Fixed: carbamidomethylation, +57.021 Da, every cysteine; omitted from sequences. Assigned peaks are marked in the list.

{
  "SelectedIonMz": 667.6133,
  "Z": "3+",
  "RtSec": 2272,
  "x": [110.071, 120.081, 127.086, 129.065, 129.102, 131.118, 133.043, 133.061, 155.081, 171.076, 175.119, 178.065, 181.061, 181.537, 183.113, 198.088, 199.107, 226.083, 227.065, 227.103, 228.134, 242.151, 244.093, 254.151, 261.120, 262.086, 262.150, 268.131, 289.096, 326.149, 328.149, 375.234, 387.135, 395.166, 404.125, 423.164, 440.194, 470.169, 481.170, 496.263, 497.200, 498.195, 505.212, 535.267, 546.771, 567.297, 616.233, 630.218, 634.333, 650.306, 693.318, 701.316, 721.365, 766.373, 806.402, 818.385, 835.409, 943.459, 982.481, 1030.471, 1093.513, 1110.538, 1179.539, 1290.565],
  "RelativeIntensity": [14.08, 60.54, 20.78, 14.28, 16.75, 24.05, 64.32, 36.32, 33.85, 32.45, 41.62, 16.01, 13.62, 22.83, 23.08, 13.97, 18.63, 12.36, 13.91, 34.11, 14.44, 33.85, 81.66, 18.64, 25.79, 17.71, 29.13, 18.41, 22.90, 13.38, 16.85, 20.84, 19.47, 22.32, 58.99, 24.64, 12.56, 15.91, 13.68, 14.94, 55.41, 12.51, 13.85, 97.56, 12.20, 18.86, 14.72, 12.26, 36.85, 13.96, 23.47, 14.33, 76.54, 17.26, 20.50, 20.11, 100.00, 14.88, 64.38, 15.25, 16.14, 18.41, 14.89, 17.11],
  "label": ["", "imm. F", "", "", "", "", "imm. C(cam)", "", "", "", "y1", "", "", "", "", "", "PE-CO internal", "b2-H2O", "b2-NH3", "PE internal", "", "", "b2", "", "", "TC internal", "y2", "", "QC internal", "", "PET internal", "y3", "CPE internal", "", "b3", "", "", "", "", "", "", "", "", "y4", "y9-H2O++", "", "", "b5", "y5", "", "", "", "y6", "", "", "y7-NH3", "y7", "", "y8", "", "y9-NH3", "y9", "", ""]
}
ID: DQCPETCQFNSVCLSR
Chance of being right: 99%
Modifications: only the fixed ones; Theoretical neutral mass: 1999.8186 Da; Backbone bonds with an ion: 12 of 15; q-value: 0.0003; From protein: Agrin (Agrn, A2ASQ1); Position in protein: 288-303; Organism: Mus musculus; Neutral mass: 1999.818 Da; Order taken from the database: D1-Q2, P4-E5, T6-C7
Another precursor seems to contribute: LQQVLQMESHIQSTSDR (3+, m/z 667.33): b2 242.151, y6 693.318, y7 806.402, y8 943.459, y11 1290.565

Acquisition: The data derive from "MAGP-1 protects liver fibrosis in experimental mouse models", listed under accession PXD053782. Species of origin: Mus musculus. Sample conditions: material: liver extracellular matrix scaffold; genotype: wild type (Mfap2+/+ littermate); treatment: carbon tetrachloride (CCl4) injection; time: 8 weeks of CCl4; extract: decellularized insoluble matrix, in-solution digest. The enzyme used for digestion was trypsin. Acquisition: HCD on LTQ Orbitrap Elite.